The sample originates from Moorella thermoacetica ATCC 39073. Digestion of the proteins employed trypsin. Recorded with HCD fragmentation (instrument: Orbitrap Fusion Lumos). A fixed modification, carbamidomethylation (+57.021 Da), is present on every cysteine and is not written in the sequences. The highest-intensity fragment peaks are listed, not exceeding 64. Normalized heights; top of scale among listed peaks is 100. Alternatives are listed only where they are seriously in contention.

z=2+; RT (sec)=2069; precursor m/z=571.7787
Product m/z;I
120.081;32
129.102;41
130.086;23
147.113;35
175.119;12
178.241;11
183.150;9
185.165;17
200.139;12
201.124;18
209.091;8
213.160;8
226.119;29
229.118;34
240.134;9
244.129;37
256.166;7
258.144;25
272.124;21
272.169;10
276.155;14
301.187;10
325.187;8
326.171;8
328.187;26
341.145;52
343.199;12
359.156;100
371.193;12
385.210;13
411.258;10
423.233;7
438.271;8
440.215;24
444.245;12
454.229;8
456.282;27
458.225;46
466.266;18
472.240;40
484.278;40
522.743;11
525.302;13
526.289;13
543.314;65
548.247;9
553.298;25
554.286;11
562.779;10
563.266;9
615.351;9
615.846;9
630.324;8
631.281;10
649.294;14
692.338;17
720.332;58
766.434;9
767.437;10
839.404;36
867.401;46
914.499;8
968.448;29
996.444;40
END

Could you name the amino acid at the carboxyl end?
Residue: lysine (K).

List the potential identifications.
RDFETAFEK [0.99]

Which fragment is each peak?
120.081 immonium F; 129.102 y1-H2O; 130.086 y1-NH3; 147.113 y1; 258.144 y2-H2O; 276.155 y2; 548.247 b4; 563.266 parent-NH3++; 631.281 b5-H2O; 649.294 b5; 692.338 a6; 720.332 b6; 839.404 a7; 867.401 b7; 968.448 a8; 996.444 b8

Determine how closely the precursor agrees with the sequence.
The theoretical value, m/z 571.7775, yields a relative error of +2.2 ppm.

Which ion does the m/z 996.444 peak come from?
m/z 996.444 is identified as b8, representing the first 8 residues (RDFETAFE), charge 1+.

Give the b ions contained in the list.
b4, b5, b6, b7 and b8.

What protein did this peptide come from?
Glutamyl-tRNA(Gln) amidotransferase subunit A (gatA, Q2RGY4), residues 386 to 394.